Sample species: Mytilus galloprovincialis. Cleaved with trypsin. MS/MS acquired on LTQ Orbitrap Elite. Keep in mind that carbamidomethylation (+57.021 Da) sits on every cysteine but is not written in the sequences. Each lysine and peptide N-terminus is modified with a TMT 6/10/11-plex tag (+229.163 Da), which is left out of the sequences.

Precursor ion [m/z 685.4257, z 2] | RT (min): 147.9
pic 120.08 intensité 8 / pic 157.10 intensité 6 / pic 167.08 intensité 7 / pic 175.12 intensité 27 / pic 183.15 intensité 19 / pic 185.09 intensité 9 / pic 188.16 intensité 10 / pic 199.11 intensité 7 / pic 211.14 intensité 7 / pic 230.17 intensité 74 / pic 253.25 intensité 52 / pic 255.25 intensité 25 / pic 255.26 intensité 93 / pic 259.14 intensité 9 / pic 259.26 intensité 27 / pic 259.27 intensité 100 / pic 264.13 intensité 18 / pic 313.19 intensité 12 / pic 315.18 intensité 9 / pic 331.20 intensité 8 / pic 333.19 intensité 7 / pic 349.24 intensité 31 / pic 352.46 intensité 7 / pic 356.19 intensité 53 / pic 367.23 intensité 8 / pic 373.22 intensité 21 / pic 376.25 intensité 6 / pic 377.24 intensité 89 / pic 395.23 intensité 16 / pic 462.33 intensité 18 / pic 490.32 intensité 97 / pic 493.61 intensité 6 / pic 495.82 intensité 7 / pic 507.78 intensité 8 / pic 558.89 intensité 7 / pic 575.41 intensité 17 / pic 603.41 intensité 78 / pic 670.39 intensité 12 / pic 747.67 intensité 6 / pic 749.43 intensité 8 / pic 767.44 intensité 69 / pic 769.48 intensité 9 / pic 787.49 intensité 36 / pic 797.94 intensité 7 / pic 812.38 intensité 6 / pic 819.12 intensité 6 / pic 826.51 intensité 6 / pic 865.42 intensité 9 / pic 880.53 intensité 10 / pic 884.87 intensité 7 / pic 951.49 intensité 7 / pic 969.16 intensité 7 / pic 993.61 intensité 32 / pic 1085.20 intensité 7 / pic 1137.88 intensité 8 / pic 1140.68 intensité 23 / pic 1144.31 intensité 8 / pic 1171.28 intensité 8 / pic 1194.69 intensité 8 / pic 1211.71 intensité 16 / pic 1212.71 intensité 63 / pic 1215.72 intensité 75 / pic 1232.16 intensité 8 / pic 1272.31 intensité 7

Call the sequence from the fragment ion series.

The neutral mass of the precursor (m/z 685.4257, 2+) is 1368.837 Da.

Reading from the C-terminal end, the y series starts at water plus a proton (19.018):
y1 175.12: +156.10 = R
y3 373.22: +198.10 = tentatively P + T, order unknown
y? 670.39: +297.17 = an open gap
y? 767.44: +97.05 = P
y? 880.53: +113.09 = L/I
y? 993.61: +113.08 = L/I
MH+ minus the last y ion: 376.23 = F with the terminal +229.16

Starting from a proton (1.007), the b series reads from the N-terminus:
b1 377.24: +376.23 = F with the terminal +229.16
b2 490.32: +113.08 = L/I
b3 603.41: +113.09 = L/I
b5 787.49: +184.08 = tentatively P + S, order unknown

From b 787.49, y 670.39 and the neutral mass: 87.03 = S
From b 787.49, y 373.22 and the neutral mass: 210.14 = tentatively L/I + P, order unknown

Reading, N- to C-terminus: FLLPS{210.14}{198.10}R (unresolved stretches are given as masses). L = Leu or Ile.

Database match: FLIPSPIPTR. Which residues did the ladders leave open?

Gap 210.14 -> PI (210.137)
Gap 198.10 -> PT (198.100)
Total: 1368.833 Da calculated, 1368.837 Da from the precursor.

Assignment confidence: 99%
Annotated peaks: 175.12 (y1) | 373.22 (y3) | 670.39 (y6) | 767.44 (y7) | 880.53 (y8) | 993.61 (y9) | 377.24 (b1) | 490.32 (b2) | 603.41 (b3) | 787.49 (b5) | 259.14 (y2-NH3) | 356.19 (y3-NH3) | 749.43 (y7-H2O) | 769.48 (b5-H2O) | 349.24 (a1) | 462.33 (a2) | 575.41 (a3) | 157.10 (int PS-CO) | 167.08 (int PS-H2O) | 183.15 (int IP-CO) | 185.09 (int PS) | 199.11 (int PT) | 211.14 (int IP) | 395.23 (int IPSP) | 120.08 (imm(F)) | 230.17 (intact tag)